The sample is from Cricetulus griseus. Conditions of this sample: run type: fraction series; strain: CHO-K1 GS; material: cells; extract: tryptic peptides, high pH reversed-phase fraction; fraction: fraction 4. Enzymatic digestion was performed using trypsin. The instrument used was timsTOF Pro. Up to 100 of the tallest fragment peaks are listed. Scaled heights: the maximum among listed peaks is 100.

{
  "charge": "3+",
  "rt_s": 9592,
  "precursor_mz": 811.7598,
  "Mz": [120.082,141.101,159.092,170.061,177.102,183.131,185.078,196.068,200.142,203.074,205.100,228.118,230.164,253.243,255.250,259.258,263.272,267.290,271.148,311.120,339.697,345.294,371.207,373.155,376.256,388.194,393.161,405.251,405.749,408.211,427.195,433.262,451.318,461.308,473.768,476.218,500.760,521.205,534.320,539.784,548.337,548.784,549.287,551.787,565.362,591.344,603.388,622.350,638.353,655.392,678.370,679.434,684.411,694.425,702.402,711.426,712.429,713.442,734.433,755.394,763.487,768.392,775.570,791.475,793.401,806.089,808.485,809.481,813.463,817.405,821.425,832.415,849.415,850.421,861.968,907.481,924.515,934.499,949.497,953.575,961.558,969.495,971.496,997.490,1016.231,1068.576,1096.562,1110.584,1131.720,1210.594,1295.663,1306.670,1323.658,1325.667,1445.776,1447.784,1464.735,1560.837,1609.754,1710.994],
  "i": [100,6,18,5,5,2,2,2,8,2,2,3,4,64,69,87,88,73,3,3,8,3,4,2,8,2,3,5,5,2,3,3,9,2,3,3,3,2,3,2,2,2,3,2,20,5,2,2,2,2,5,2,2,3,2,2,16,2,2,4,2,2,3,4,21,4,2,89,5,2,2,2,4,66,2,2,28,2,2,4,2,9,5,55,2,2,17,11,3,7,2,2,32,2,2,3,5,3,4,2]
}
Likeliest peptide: [TMTpro]-ATGGSDGFVNIWDPFNK[TMTpro]
Assignment confidence: 0.99
Modifications: a TMTpro tag on the N-terminus and a TMTpro tag on K17
Chemical formula: C99[13C]14H167N23[15N]4O32
Theoretical neutral mass: 2432.2622 Da
Intensity explained: 46%
Observed mass: 2432.258 Da
Order not shown by the fragments: T2-G3
Fragment matches:
- 451.32: y1
- 565.36: y2
- 712.43: y3
- 809.48: y4
- 405.25: y4(2+)
- 924.52: y5
- 1110.58: y6
- 376.26: b1
- 534.32: b3
- 591.34: b4
- 678.37: b5
- 793.40: b6
- 850.42: b7
- 997.49: b8
- 1096.56: b9
- 1210.59: b10
- 548.34: y2-17
- 791.48: y4-18
- 907.48: y5-17
- 832.42: b7-18
- 1306.67: b11-17
- 969.50: a8
- 806.09: parent-17(3+)
- 120.08: imm F
- 159.09: imm W